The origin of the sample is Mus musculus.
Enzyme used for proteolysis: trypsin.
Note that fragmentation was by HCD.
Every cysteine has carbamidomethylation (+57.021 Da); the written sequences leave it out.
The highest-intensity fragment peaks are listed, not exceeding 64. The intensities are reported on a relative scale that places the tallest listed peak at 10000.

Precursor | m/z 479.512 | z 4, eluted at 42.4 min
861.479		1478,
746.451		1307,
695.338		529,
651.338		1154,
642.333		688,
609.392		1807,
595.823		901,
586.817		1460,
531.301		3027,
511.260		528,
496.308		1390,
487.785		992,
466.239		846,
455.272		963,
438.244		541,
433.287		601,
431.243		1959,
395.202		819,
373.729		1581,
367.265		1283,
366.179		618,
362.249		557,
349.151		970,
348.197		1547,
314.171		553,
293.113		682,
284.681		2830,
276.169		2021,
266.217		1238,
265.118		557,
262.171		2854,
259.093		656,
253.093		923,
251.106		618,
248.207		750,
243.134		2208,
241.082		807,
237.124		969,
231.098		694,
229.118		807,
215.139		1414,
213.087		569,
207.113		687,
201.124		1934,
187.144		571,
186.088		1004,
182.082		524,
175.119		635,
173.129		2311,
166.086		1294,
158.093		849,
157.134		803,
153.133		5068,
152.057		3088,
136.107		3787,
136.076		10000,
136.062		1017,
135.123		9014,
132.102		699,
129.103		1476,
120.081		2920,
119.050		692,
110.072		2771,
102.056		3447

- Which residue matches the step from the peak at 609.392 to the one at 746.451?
  The gap amounts to 137.059; the matching residue is histidine (H) at residue mass 137.059.

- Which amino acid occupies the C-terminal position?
  Lysine [K].

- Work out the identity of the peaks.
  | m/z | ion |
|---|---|
| 102.056 | imm E |
| 110.072 | imm H |
| 135.123 | y1-H2O |
| 136.076 | imm Y |
| 136.107 | y1-NH3 |
| 153.133 | y1 |
| 158.093 | internal NA-CO |
| 173.129 | internal SL-CO |
| 186.088 | internal NA |
| 187.144 | internal TL-CO |
| 201.124 | internal SL |
| 213.087 | internal ET-H2O |
| 215.139 | internal TL |
| 229.118 | internal LD |
| 231.098 | internal ET |
| 241.082 | internal EE-H2O |
| 243.134 | internal LE |
| 248.207 | b2 |
| 253.093 | internal DH |
| 259.093 | internal EE |
| 265.118 | internal YE-CO |
| 266.217 | y2 |
| 293.113 | internal YE |
| 349.151 | internal NAY |
| 362.249 | b3 |
| 366.179 | internal LDH |
| 367.265 | y3 |
| 373.729 | y6++ |
| 431.243 | y7++ |
| 433.287 | b4 |
| 487.785 | y8++ |
| 496.308 | y4 |
| 531.301 | y9++ |
| 586.817 | y10-H2O++ |
| 595.823 | y10++ |
| 609.392 | y5 |
| 651.338 | y11-H2O++ |
| 746.451 | y6 |
| 861.479 | y7 |

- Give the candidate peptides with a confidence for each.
  IK[+6.0201]NAYEESLDHLETLK[+6.0201]
How sure: 99%
Not ruled out: -